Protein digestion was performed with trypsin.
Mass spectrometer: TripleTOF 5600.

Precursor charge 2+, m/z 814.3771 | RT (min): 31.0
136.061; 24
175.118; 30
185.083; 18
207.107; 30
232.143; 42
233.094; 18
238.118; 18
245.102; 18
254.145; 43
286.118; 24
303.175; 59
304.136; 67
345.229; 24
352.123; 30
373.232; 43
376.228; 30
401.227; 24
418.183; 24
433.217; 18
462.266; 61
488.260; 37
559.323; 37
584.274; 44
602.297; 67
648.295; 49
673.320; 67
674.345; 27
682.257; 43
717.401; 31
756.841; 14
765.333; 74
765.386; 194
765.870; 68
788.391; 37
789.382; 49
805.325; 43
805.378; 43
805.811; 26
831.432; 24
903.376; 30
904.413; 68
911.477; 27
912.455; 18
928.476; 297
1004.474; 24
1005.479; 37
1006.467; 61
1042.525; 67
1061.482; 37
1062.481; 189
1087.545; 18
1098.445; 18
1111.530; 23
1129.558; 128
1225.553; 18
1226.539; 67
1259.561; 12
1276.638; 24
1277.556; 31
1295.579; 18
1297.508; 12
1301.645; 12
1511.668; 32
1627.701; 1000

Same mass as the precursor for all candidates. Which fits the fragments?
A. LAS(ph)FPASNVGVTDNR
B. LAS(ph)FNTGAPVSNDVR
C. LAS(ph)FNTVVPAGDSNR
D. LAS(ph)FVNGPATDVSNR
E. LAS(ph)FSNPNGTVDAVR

Answer: E (LAS(ph)FSNPNGTVDAVR).

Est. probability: 99%
Assignments:
175.118: y1+
254.145: b3-H3PO4+
345.229: y3+
352.123: b3+
559.323: y5+
602.297: b6-H3PO4+
673.320: y13-H3PO4++
682.257: b6-H2O+
717.401: y7+
765.386: precursor-H3PO4++
805.378: precursor-H2O++
831.432: y8+
928.476: y9+
1042.525: y10+
1111.530: y11-H2O+
1129.558: y11+
1276.638: y12+